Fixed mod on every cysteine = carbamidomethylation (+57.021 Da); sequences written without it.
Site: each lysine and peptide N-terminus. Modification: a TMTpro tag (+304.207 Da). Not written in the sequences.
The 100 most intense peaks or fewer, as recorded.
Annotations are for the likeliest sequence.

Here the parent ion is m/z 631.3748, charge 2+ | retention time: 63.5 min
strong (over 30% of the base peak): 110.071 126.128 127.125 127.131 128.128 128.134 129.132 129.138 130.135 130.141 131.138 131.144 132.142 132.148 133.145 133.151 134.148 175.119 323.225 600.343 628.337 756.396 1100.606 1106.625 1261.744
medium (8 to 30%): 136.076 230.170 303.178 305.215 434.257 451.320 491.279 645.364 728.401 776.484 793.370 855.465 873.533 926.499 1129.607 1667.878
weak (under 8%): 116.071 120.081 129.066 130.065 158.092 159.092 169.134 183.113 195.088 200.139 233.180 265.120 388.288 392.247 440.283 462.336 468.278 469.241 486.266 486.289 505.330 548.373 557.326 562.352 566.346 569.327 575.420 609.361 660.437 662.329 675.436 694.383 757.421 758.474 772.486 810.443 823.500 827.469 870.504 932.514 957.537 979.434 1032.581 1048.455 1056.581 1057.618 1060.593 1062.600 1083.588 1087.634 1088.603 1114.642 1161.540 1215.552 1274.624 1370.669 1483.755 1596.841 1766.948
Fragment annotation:
mz,ion
175.119,y1 +R
486.266,y4 +PVD
757.421,y7 +GLT
870.504,y8 +L
392.247,b1 +S
505.330,b2 +L
562.352,b3 +G
675.436,b4 +L
776.484,b5 +T
873.533,b6 +P
1087.634,b8 +VD
158.092,y1-NH3
469.241,y4-NH3
758.474,b5-H2O
1261.744,prec
305.215,whole tag
126.128,tag reporter
127.125,tag reporter
127.131,tag reporter
128.128,tag reporter
128.134,tag reporter
129.132,tag reporter
129.138,tag reporter
130.135,tag reporter
130.141,tag reporter
131.138,tag reporter
131.144,tag reporter
132.142,tag reporter
132.148,tag reporter
133.145,tag reporter
133.151,tag reporter
134.148,tag reporter
Likeliest peptide: SLGLTPVDR
Probability: 90%
Modifications: only the fixed ones; Precursor mass error: -0.9 ppm; Matched intensity: 62%

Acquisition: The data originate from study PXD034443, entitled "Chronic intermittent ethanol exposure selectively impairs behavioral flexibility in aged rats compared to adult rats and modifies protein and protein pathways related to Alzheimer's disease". The sample was obtained from Rattus norvegicus. Recorded for this sample: material: hippocampus; time: young adult (8 weeks old at start); tmt mix: ethanol gavage and water gavage rats; fraction: 4. Digestion protease: trypsin. Spectra from Q Exactive HF.